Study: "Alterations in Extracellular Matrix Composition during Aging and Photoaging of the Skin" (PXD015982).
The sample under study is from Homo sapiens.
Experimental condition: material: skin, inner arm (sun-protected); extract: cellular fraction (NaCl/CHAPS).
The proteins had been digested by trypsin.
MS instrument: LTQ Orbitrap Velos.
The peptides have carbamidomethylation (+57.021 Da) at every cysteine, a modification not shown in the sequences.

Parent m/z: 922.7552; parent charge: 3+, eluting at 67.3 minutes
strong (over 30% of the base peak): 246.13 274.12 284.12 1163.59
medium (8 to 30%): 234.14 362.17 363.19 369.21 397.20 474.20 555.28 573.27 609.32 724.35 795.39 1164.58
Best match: CIAEVENDEM(+15.99)PADLPSLAADFVESK
Estimated probability: 0.65
Lower-ranked matches: CIAEVENDEMP(+15.99)ADLPSLAADFVESK, 0.25
From protein: Albumin (ALB, P02768) | Residues: 313-337 | Taxon: Homo sapiens | Neutral mass: 2765.244 Da
Identified fragments under the best match: {"234.14": "y2", "246.13": "a2", "274.12": "b2", "284.12": "internal PAD", "362.17": "internal DFV", "363.19": "y3", "369.21": "internal PSLA", "474.20": "b4", "555.28": "internal PSLAAD", "573.27": "b5", "609.32": "y5", "724.35": "y6", "795.39": "y7", "1163.59": "y11"}